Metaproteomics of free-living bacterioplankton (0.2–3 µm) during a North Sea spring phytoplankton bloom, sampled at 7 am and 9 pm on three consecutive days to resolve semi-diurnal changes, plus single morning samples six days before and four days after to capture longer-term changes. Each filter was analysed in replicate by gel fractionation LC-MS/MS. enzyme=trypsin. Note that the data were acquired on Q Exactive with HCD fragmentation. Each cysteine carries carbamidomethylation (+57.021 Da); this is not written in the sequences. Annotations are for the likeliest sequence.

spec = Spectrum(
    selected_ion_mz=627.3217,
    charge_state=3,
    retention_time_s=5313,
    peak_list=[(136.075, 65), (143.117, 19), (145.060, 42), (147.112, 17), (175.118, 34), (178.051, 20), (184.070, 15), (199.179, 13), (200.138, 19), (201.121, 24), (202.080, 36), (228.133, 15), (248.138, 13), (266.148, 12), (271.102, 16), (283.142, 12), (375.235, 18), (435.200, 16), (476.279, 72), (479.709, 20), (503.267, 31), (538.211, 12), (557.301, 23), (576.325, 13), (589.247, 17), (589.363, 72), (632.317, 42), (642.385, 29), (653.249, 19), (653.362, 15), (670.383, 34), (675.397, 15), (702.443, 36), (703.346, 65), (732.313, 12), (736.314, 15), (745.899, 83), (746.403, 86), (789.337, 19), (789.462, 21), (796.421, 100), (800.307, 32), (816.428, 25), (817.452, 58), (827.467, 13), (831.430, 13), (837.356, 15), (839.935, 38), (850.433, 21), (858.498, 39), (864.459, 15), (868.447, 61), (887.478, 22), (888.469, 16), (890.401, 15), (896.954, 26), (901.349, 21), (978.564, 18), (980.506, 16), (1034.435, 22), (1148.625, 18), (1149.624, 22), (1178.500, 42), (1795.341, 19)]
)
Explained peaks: b(2) (145.060), y(1) (175.118), b(3)-18 (184.070), int(SI) (201.121), b(3) (202.080), b(4)-18 (271.102), y(3) (375.235), y(4) (476.279), y(5) (589.363), y(6) (702.443), b(8) (732.313), y(13)^2+ (745.899), y(13)^2+ M+1 (746.403), y(14)^2+ (796.421), y(15)-17^2+ (831.430), y(15)^2+ (839.935), y(16)^2+ (868.447), y(8)-17 (887.478), y(17)^2+ (896.954), y(10) (1148.625), y(10) M+1 (1149.624), b(12) (1178.500)
Putative IDs:
  SGGSTGERPFSDIITSIR (very strong)
Chemical formula: C79H130N24O29; Calculated monoisotopic mass: 1878.9436 Da; Backbone bonds with an ion: 11 of 17; Precursor neutral mass: 1878.943 Da